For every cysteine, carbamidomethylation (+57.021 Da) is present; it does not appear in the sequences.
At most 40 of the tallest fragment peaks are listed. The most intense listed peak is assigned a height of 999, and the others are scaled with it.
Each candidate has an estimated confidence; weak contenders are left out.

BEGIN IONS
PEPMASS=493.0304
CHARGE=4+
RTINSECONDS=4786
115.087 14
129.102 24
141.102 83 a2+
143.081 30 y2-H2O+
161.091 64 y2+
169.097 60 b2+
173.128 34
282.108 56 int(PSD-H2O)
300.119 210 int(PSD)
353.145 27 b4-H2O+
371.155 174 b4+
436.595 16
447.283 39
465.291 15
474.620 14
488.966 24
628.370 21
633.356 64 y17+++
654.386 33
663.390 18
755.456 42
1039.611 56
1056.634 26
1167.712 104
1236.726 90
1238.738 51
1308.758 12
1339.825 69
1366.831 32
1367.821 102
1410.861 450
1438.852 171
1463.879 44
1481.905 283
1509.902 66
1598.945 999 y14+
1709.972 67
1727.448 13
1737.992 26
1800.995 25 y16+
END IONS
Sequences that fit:
  APSDPRLRQFLQKSLAAA (confidence 0.90)
Elemental formula: C87H145N27O25
Monoisotopic mass: 1968.0905 Da
Error: +1.0 ppm
Share of listed intensity explained: 48%
Bonds covered: 4 of 17
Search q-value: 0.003
Species: Mus musculus
Neutral mass: 1968.092 Da

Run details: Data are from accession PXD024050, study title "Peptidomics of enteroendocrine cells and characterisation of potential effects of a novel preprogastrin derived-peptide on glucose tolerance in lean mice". The specimen is from Mus musculus. The peptides were not produced by a protease digestion step. Note that the instrument was Q Exactive.